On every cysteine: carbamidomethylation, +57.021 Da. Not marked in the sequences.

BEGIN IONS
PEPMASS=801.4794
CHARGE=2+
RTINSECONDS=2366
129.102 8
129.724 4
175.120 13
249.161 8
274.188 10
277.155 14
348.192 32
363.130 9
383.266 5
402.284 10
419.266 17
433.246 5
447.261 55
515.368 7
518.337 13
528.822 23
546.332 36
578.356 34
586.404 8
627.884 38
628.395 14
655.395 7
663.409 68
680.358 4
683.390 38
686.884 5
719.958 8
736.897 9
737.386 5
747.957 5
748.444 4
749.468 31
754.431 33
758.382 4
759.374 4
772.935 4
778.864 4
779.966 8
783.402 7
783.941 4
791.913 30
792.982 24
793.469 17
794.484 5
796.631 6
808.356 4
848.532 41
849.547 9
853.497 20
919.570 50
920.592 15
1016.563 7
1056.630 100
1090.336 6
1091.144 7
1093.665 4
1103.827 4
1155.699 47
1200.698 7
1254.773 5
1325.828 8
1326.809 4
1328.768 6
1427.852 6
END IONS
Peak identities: y1 +R at 175.12 | y2 +V at 274.19 | y3 +K at 402.28 | y4 +L at 515.37 | y5 +A at 586.40 | y6 +Y at 749.47 | y7 +V at 848.53 | y8 +A at 919.57 | y9 +H at 1056.63 | y9²⁺ at 528.82 | y10 +V at 1155.70 | y10²⁺ at 578.36 | y11 +V at 1254.77 | y11²⁺ at 627.88 | y12 +A at 1325.83 | y12²⁺ at 663.41 | y13²⁺ +L at 719.96 | b2 +YL at 277.16 | b3 +A at 348.19 | b4 +V at 447.26 | b5 +V at 546.33 | b6 +H at 683.39 | b7 +A at 754.43 | b8 +V at 853.50 | b9 +Y at 1016.56 | b11 +AL at 1200.70 | b12 +K at 1328.77 | b13 +V at 1427.85 | a2 at 249.16 | a4 at 419.27 | a5 at 518.34 | a6 at 655.40 | prec-NH3²⁺ at 792.98 | LAVV internal at 383.27
Proposed sequence: YLAVVHAVYALKVR (0.99)
Mods: none; Molecular formula: C77H124N20O17; Calculated mass: 1600.9453 Da; Mass error: -0.7 ppm; Measured neutral mass: 1600.944 Da; Order taken from the database: none

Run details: Fragmentation used: HCD. These are synthetic peptides, not a digest.